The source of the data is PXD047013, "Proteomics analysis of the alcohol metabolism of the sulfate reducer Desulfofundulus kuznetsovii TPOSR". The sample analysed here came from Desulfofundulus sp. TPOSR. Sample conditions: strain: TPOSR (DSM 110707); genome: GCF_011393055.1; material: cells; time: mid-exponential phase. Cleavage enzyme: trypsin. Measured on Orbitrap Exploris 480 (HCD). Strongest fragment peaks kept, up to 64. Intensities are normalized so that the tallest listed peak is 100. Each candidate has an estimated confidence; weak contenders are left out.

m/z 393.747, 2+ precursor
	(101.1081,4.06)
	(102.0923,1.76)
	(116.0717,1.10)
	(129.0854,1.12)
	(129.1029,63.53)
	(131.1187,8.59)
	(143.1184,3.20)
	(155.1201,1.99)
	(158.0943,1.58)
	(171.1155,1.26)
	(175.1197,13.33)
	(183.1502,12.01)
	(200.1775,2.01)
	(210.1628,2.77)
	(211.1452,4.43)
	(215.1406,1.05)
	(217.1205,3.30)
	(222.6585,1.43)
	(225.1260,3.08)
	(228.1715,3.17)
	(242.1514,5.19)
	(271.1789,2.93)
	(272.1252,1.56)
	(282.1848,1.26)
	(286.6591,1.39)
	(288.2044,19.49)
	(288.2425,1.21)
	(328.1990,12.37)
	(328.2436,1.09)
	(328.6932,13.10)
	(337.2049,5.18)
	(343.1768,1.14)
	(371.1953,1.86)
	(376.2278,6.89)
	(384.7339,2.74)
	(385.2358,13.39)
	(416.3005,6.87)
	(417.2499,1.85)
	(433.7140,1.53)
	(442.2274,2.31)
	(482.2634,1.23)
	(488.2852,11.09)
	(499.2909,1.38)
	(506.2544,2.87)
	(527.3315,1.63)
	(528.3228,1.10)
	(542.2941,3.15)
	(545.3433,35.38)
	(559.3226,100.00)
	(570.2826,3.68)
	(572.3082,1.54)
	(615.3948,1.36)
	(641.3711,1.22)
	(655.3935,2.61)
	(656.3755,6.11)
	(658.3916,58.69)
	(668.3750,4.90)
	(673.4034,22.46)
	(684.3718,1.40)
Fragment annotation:
ion	m/z
y5+	559.3226
y6+	658.3916
y2+	288.2044
p-NH3++	385.2358
y1+	175.1197
y4+	488.2852
internal VAA	242.1514
b2-NH3+	211.1452
a1+	101.1081
internal VA-CO	143.1184
b2+	228.1715
y5-NH3+	542.2941
y2-NH3+	271.1789
b2-H2O+	210.1628
a2+	200.1775
internal VAAE	371.1953
y3+	417.2499
y1-NH3+	158.0943
internal AAE	272.1252
b5+	499.2909
b3-NH3+	282.1848
internal VA	171.1155
b5-NH3+	482.2634
y6-NH3+	641.3711
Rank 1: KVAAEIR (confidence 99%)
Calculated monoisotopic mass: 785.4759 Da
Intensity explained: 52%
From protein: Bifunctional protein FolD (folD, A0A1M6I5N1)
Order not shown by the fragments: none